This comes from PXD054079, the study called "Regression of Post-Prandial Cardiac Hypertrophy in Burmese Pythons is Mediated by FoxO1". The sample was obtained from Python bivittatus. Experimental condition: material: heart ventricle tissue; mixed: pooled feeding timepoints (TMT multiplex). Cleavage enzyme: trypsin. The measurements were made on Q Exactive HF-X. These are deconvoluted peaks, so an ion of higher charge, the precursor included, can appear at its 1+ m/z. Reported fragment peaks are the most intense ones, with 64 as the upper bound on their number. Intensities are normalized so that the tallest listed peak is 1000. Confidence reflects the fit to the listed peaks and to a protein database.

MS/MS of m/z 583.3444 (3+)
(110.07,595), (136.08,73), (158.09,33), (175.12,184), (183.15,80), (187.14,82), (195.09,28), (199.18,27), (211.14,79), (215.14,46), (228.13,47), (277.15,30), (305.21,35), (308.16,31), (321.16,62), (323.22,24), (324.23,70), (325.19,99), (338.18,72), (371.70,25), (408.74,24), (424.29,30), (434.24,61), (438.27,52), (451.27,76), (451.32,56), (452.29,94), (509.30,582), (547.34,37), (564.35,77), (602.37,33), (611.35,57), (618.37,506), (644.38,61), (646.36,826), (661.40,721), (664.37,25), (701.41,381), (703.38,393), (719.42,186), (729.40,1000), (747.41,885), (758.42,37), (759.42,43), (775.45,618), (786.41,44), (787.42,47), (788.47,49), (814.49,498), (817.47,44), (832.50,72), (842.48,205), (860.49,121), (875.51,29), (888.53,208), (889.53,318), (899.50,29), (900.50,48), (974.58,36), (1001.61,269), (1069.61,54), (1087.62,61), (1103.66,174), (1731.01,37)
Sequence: [TMTpro]-FGHTLINPILYR (confidence 50%); alternatively [TMTpro]-FGHTLINPLLYR (confidence 50%)
Measured neutral mass: 1747.011 Da
Explained peaks, assuming the first:
110.07	H immonium
136.08	Y immonium
158.09	y1-NH3
175.12	y1
183.15	PI-CO internal
187.14	TL-CO internal
195.09	GH internal
211.14	PI internal
215.14	TL internal
228.13	IN internal
277.15	LY internal
305.21	cleaved tag
321.16	y2-NH3
324.23	PIL internal
325.19	INP internal
338.18	y2
424.29	a1
434.24	y3-NH3
438.27	LINP internal
451.27	y3
452.29	b1
509.30	b2
564.35	y4
618.37	a3
644.38	y5-NH3
646.36	b3
661.40	y5
719.42	a4
729.40	b4-H2O
747.41	b4
758.42	y6-NH3
775.45	y6
832.50	a5
842.48	b5-H2O
860.49	b5
888.53	y7
1001.61	y8
1069.61	b7-H2O
1087.62	b7